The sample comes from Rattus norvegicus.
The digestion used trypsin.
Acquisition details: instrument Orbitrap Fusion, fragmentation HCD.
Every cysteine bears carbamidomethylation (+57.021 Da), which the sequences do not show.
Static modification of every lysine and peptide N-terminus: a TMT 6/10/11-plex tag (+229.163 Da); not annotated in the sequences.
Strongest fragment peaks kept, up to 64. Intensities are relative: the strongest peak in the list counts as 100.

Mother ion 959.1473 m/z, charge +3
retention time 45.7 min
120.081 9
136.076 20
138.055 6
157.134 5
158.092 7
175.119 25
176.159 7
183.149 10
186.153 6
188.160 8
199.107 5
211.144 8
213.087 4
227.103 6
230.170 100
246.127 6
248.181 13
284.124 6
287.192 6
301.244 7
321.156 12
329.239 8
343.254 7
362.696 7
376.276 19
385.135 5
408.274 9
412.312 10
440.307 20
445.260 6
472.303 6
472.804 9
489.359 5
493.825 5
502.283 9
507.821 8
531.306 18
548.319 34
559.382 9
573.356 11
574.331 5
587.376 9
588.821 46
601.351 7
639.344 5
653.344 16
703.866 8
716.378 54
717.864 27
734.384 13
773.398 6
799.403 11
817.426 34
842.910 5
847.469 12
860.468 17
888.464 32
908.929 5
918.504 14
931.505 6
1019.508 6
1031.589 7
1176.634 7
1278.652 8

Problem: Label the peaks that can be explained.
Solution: 175.119 [y1 +R], 548.319 [y4 +PLY], 734.384 [y6 +GE], 847.469 [y7 +L], 918.504 [y8 +A], 1031.589 [y9 +I], 1278.652 [y11 +SC], 329.239 [b1 +V], 408.274 [b3++ +KE], 531.306 [b5++ +MD], 1176.634 [b6 +D], 588.821 [b6++], 653.344 [b7++ +E], 717.864 [b8++ +E], 799.403 [b9++ +Y], 842.910 [b10++ +S], 158.092 [y1-NH3], 321.156 [y2-NH3], 716.378 [y6-H2O], 301.244 [a1], 183.149 [internal PL-CO], 199.107 [internal EP-CO], 211.144 [internal PL], 227.103 [internal EP], 284.124 [internal GEP], 136.076 [Y immonium], 230.170 [tag ion]

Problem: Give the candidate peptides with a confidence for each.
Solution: VKEMDDEEYSCIALGEPLYR (high, 99%)